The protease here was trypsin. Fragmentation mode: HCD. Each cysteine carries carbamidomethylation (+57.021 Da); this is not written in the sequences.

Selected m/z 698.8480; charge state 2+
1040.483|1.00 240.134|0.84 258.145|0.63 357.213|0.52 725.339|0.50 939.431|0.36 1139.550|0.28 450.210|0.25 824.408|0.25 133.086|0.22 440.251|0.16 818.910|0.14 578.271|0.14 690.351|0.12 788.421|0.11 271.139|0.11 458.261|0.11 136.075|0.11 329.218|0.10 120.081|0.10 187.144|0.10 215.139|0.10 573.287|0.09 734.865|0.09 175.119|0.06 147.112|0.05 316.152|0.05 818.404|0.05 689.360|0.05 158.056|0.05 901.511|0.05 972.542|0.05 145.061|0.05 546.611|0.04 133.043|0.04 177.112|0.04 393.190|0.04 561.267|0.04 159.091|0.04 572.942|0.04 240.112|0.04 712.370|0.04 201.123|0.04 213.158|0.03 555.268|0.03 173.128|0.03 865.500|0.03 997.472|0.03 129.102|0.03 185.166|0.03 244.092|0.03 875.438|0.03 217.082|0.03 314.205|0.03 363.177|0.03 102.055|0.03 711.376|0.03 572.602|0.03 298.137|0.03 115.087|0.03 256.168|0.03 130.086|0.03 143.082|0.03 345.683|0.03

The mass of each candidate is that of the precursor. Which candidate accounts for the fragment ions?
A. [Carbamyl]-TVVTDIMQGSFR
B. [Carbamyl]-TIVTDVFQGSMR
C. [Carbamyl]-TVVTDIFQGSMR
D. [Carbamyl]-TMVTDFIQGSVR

Option B. Matched b and y ions per candidate: 4 for A, 15 for B, 7 for C and 2 for D.

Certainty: secure
Ion assignments:
m/z 120.08: imm(F)
m/z 145.06: b1
m/z 173.13: internal-VT-CO
m/z 175.12: y1
m/z 185.17: internal-IV-CO
m/z 201.12: internal-VT
m/z 213.16: internal-IV
m/z 217.08: internal-TD
m/z 240.13: b2-H2O
m/z 258.15: b2
m/z 298.14: internal-VTD-H2O
m/z 314.21: internal-IVT
m/z 316.15: internal-VTD
m/z 329.22: a3
m/z 357.21: b3
m/z 363.18: y6 2+
m/z 393.19: y3
m/z 440.25: b4-H2O
m/z 450.21: y4
m/z 458.26: b4
m/z 573.29: b5
m/z 578.27: y5
m/z 725.34: y6
m/z 824.41: y7
m/z 939.43: y8
m/z 1040.48: y9
m/z 1139.55: y10